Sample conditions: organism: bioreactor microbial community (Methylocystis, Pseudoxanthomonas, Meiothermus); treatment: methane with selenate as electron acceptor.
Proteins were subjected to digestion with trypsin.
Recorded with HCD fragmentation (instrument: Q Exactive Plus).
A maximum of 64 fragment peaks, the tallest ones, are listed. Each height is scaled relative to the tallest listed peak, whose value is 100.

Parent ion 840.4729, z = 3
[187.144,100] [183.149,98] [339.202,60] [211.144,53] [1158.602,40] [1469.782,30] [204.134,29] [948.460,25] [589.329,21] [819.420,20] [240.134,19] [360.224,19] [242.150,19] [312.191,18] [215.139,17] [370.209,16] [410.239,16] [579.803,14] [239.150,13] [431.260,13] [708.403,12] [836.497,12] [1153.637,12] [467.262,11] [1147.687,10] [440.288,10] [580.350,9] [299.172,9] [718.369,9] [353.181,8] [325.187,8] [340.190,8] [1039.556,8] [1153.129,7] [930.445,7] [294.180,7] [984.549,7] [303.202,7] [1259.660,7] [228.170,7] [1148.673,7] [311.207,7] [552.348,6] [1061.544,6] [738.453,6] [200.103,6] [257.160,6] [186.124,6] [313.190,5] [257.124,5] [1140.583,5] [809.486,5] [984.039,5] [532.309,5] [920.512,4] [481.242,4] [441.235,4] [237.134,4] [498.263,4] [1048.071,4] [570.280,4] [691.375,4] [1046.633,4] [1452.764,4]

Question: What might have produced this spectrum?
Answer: TIPLQAGLQKPLTPIETEGTAGVGK (99%)

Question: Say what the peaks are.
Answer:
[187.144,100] [a2] [183.149,98] [IP-CO internal] [339.202,60] [PLQ internal] [211.144,53] [IP internal] [1158.602,40] [y12] [1469.782,30] [y15] [204.134,29] [y2] [948.460,25] [y10] [589.329,21] [y7] [819.420,20] [y9] [240.134,19] [none] [360.224,19] [y4] [242.150,19] [LQ internal] [312.191,18] [b3] [215.139,17] [b2] [370.209,16] [LQAG internal] [410.239,16] [PLQA internal] [579.803,14] [y12++] [239.150,13] [none] [431.260,13] [y5] [708.403,12] [none] [836.497,12] [none] [1153.637,12] [y23++ isotope] [467.262,11] [PLQAG internal] [1147.687,10] [b11] [440.288,10] [KPLT internal] [580.350,9] [none] [299.172,9] [GLQ internal] [718.369,9] [y8] [353.181,8] [none] [325.187,8] [none] [340.190,8] [none] [1039.556,8] [y21-NH3++] [1153.129,7] [y23++] [930.445,7] [y10-H2O] [294.180,7] [b3-H2O] [984.549,7] [y20++ isotope] [303.202,7] [y3] [1259.660,7] [none] [228.170,7] [none] [1148.673,7] [none] [311.207,7] [none] [552.348,6] [none] [1061.544,6] [y11] [738.453,6] [none] [200.103,6] [QA internal] [257.160,6] [QK internal] [186.124,6] [y2-H2O] [313.190,5] [none] [257.124,5] [QAG internal] [1140.583,5] [y12-H2O] [809.486,5] [none] [984.039,5] [y20++] [532.309,5] [y6] [920.512,4] [none] [481.242,4] [none] [441.235,4] [TPIE internal] [237.134,4] [none] [498.263,4] [none] [1048.071,4] [y21++] [570.280,4] [PIETE internal] [691.375,4] [none] [1046.633,4] [none] [1452.764,4] [y15-NH3]

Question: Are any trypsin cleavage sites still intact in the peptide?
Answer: There are none.